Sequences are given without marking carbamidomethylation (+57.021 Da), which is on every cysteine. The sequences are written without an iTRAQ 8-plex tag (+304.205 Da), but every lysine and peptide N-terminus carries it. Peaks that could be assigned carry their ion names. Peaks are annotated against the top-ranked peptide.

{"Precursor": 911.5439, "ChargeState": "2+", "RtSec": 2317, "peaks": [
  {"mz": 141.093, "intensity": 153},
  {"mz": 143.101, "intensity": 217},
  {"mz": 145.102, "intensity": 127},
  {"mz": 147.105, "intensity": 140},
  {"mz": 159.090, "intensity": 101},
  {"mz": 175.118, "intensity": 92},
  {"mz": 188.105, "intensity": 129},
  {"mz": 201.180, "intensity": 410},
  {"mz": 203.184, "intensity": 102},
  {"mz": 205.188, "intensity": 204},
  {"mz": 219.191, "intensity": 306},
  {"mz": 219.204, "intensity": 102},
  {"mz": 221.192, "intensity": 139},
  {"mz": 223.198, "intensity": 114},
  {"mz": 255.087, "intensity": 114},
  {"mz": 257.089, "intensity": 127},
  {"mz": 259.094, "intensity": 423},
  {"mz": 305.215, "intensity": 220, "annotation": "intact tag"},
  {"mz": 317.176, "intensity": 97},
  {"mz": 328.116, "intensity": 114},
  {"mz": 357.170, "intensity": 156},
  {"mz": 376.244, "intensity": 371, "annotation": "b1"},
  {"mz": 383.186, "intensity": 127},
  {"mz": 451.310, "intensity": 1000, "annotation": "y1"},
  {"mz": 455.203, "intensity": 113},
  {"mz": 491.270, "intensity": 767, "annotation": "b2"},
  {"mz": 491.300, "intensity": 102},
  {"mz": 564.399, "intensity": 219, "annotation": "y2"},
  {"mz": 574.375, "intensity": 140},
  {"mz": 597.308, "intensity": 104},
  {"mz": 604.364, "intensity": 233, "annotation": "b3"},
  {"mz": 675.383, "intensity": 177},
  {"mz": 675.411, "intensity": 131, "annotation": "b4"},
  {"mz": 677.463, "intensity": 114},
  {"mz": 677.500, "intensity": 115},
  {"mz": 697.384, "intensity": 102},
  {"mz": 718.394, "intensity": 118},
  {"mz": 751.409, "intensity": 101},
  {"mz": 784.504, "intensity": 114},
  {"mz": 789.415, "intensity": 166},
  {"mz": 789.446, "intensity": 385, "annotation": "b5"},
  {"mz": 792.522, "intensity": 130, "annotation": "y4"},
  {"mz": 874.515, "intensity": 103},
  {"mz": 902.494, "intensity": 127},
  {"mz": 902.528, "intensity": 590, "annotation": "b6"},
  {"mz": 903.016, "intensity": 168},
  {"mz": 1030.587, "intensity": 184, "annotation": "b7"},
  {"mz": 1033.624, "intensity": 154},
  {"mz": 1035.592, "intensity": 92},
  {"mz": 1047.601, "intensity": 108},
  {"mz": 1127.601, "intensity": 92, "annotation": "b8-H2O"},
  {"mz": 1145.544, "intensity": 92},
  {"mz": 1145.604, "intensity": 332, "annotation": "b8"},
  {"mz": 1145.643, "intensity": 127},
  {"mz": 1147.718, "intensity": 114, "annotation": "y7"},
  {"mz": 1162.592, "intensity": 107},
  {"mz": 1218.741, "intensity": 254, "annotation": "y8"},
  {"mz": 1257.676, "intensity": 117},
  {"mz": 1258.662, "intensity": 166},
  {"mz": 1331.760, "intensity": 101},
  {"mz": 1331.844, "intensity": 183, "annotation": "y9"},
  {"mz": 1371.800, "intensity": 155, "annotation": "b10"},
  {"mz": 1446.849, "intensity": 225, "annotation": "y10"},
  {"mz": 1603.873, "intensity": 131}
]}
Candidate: ADIANLQDLLK
Conf.: 99%
Modified residues: only the fixed ones | Calculated mass: 1821.0821 Da | Precursor mass error: -4.9 ppm | Share of listed intensity explained: 46% | Backbone bonds with an ion: 10 of 10 | Measured neutral mass: 1821.073 Da | Residues the ladder does not order: none

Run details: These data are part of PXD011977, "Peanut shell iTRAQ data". The sample was sourced from Arachis hypogaea. Conditions of this sample: run type: fraction series; material: shell; extract: high-pH reversed-phase peptide fraction; itraq channels: mixed treatment conditions. The proteins were cleaved with trypsin. The instrument in this experiment was TripleTOF 5600.